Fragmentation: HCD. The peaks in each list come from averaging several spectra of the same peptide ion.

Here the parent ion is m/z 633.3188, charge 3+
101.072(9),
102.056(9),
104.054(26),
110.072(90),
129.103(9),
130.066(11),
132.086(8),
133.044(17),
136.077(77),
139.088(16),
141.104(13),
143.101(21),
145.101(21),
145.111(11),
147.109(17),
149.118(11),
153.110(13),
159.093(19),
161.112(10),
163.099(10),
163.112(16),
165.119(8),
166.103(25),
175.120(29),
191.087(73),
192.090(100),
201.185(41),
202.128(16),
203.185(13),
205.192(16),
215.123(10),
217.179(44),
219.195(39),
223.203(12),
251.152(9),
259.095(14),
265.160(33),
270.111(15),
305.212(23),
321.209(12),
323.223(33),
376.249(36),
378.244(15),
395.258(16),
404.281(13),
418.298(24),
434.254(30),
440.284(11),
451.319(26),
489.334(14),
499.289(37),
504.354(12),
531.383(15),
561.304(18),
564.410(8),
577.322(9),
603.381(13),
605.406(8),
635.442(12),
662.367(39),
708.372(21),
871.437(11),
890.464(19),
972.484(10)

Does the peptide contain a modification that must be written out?
Yes. To report: an iTRAQ 8-plex tag on the N-terminus and carbamidomethylation on C4.

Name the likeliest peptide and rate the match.
[iTRAQ8plex]-ALNC[Carbamidomethyl]YTYFGELSR
Probability: 0.99
Also possible: none in contention

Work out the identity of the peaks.
102.056 (Imm-E) | 133.044 (Imm-C(cam)) | 136.077 (Imm-Y) | 175.120 (y1) | 305.212 (whole tag) | 376.249 (b1) | 489.334 (b2) | 561.304 (y5) | 603.381 (b3) | 708.372 (y6) | 871.437 (y7) | 972.484 (y8)